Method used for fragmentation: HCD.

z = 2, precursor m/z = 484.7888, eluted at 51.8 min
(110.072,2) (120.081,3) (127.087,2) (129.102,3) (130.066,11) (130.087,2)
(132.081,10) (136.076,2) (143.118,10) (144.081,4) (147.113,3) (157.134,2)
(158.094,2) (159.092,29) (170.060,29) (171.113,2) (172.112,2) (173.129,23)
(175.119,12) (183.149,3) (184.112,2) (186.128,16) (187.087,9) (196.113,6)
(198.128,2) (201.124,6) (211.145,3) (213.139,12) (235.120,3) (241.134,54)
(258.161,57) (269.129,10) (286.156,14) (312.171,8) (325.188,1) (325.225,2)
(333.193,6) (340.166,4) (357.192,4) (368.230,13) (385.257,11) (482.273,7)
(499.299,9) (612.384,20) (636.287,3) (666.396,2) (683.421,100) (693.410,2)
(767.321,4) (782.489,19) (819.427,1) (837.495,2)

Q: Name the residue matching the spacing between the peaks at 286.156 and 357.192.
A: With a residue mass of 71.037, alanine (A) matches the gap of 71.036.

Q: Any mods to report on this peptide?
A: The answer is no.

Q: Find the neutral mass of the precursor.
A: Neutral mass = 2 × (m/z − 1.00728) = 967.563 Da.

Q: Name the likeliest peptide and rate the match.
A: {"WVALNPLR": "99%"}

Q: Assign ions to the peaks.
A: int. VA-28 (143.118), y(1)-17 (158.094), immonium W (159.092), int. VA (171.113), y(1) (175.119), int. PL-28 (183.149), int. PL (211.145), a(2) (258.161), b(2) (286.156), int. LNP (325.188), b(3) (357.192), y(3)-17 (368.230), y(3) (385.257), y(4)-17 (482.273), y(4) (499.299), y(5) (612.384), y(6)-17 (666.396), y(6) (683.421), y(7) (782.489)